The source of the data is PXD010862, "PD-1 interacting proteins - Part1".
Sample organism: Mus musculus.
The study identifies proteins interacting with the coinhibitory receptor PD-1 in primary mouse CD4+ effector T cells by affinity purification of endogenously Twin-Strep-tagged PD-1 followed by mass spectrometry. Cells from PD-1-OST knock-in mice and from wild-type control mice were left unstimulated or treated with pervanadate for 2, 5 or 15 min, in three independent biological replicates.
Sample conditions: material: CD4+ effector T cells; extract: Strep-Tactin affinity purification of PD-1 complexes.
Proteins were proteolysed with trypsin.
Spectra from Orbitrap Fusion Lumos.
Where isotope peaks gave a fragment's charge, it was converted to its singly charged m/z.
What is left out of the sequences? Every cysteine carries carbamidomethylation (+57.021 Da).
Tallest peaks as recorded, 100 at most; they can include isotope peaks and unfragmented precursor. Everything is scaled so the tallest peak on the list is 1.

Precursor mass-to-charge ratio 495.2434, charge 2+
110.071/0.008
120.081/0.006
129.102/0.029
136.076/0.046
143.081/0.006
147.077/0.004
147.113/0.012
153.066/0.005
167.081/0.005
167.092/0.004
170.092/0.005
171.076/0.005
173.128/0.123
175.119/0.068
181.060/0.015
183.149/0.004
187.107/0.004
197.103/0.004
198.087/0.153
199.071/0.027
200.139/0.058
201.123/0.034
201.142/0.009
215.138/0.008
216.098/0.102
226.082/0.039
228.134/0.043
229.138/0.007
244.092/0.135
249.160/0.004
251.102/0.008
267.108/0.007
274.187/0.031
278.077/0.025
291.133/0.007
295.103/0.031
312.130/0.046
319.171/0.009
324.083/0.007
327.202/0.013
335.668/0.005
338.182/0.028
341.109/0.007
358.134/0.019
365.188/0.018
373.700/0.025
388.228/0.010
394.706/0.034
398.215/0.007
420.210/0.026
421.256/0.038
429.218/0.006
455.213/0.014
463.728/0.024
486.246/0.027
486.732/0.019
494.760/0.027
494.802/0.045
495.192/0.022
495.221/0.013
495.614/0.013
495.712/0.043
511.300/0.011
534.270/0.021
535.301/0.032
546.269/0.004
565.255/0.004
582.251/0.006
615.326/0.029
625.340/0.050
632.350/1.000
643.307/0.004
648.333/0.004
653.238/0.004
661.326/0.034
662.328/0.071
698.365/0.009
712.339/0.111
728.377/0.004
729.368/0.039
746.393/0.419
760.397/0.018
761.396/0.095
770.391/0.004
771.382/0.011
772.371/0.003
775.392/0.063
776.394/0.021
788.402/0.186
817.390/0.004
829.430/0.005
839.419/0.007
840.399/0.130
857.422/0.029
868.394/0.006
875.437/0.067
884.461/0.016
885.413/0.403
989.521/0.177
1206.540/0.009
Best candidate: NT(fo)NPNFVR [probable]
Modified residues: formylation on T2
Calculated monoisotopic mass: 988.4726 Da
Share of listed intensity explained: 45%
Bond coverage: 7 of 7
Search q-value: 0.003
Residues whose order the peaks leave open: none
Peak annotations: y5+ = 632.350; y6+ = 746.393; b2+ = 244.092; a2+ = 216.098; y1+ = 175.119; y7+ = 875.437; b2-H2O+ = 226.082; y6-NH3+ = 729.368; y3+ = 421.256; y4+ = 535.301; y2+ = 274.187; y7-H2O+ = 857.422; y5-NH3+ = 615.326; y6++ = 373.700; b3+ = 358.134; precursor-NH3++ = 486.732; y6-NH3++ = 365.188; b3-NH3+ = 341.109; y7-H2O++ = 429.218; immonium F = 120.081